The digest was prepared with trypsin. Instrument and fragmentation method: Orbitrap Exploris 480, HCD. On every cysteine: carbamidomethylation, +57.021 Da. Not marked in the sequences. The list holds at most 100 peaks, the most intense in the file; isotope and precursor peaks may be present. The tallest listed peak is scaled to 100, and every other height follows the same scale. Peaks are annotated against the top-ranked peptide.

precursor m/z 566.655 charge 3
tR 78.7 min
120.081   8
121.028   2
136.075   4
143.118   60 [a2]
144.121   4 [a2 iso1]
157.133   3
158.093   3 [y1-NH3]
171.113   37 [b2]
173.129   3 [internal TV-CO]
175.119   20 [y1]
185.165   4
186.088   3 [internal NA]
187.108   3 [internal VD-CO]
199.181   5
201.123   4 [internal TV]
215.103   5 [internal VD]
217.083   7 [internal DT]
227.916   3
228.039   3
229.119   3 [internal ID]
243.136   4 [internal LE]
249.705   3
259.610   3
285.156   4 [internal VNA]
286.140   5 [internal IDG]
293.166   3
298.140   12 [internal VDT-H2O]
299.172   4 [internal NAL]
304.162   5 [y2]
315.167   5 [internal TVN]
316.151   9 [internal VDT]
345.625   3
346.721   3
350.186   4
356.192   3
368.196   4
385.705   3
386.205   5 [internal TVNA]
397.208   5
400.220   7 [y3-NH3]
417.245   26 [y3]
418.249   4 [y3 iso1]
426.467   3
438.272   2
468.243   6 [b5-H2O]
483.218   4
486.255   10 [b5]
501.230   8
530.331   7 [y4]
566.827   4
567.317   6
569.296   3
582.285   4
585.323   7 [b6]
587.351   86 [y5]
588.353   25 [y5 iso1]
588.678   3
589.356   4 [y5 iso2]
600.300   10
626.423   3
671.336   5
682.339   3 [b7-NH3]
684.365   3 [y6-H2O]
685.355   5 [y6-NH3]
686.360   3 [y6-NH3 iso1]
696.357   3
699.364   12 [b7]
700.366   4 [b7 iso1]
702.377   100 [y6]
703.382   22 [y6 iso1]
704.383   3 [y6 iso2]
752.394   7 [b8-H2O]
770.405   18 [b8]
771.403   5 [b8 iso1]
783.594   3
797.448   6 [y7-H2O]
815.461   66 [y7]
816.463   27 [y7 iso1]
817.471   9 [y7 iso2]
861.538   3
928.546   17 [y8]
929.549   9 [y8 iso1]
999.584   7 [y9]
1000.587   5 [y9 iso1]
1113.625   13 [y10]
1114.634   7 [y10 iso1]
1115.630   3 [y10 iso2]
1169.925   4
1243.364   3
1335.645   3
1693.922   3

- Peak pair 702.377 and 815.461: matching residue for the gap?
  The difference is 113.084, which corresponds to leucine or isoleucine (L/I), residue mass 113.084.

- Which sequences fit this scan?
  1. AVVDTVNALIDGILER (very strong, 99%)

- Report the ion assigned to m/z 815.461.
  You are looking at y7 at m/z 815.461, which corresponds to the last 7 residues (IDGILER), charge 1+.

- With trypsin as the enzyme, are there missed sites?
  Count: 0.